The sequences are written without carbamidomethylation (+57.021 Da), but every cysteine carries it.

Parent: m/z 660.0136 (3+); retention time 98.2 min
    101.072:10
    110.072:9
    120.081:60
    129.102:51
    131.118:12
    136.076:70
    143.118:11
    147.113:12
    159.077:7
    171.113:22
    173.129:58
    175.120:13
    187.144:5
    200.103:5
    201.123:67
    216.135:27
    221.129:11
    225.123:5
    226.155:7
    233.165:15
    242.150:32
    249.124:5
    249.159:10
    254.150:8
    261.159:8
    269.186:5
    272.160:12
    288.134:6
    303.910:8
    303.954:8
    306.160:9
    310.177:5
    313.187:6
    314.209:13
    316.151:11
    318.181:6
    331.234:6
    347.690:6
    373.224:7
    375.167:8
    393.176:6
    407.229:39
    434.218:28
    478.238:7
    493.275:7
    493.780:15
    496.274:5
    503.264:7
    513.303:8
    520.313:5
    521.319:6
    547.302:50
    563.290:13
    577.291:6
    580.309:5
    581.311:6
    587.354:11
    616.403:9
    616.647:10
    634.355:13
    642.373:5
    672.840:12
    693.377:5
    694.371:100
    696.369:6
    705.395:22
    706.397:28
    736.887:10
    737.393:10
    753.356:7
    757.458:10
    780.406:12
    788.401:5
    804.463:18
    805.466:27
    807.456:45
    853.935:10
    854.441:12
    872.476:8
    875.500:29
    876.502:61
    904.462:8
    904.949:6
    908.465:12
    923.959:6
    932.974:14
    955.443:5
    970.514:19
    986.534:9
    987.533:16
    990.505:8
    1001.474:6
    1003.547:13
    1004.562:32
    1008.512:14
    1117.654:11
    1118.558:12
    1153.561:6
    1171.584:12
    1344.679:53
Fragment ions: 175.120 (y1), 306.160 (y2), 434.218 (y3), 547.302 (y4), 694.371 (y5), 347.690 (y5^2+), 807.456 (y6), 970.514 (y7), 1344.679 (y11), 672.840 (y11^2+), 736.887 (y12^2+), 780.406 (y13^2+), 853.935 (y14^2+), 904.462 (y15^2+), 932.974 (y16^2+), 171.113 (b2), 272.160 (b3), 634.355 (b6), 1008.512 (b10), 1171.584 (b11), 254.150 (b3-H2O), 990.505 (b10-H2O), 1153.561 (b11-H2O), 577.291 (b11-H2O^2+), 143.118 (a2), 313.187 (int(SKP)), 375.167 (int(PGGY)), 393.176 (int(GTFS)), 101.072 (imm(Q)), 120.081 (imm(F)), 136.076 (imm(Y)), 737.393 (y12^2+ iso1), 854.441 (y14^2+ iso1)
ID: LGTFSKPGGYYLFLQMR [near certain]
Mods: none | Chemical formula: C94H140N22O23S | Calculated monoisotopic mass: 1977.0182 Da | Explained intensity: 42% | Backbone bonds with an ion: 13 of 16 | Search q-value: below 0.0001 | Protein: Guanylate-binding protein 2 (Gbp2, Q9Z0E6) | Protein positions: 422-438 | Taxon: Mus musculus | Order not fixed by the main ion series: P7-Y10
Looks chimeric with: SLLQAVANLPYK/2 at m/z 658.88, with 147.113 (y1), 201.123 (b2), 310.177 (y2), 314.209 (b3), 407.229 (y3), 513.303 (b5), 520.313 (y4), 705.395 (y6), 804.463 (y7), 875.500 (y8)

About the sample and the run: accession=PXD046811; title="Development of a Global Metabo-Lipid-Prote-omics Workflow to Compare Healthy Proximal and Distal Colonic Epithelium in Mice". The sample under study is from Mus musculus. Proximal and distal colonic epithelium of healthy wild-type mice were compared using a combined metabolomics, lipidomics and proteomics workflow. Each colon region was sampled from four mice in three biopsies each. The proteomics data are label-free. Sample conditions: genotype: wild type; health: healthy. Proteins were subjected to digestion with trypsin. Fragment spectra were generated by HCD and measured on Q Exactive HF-X.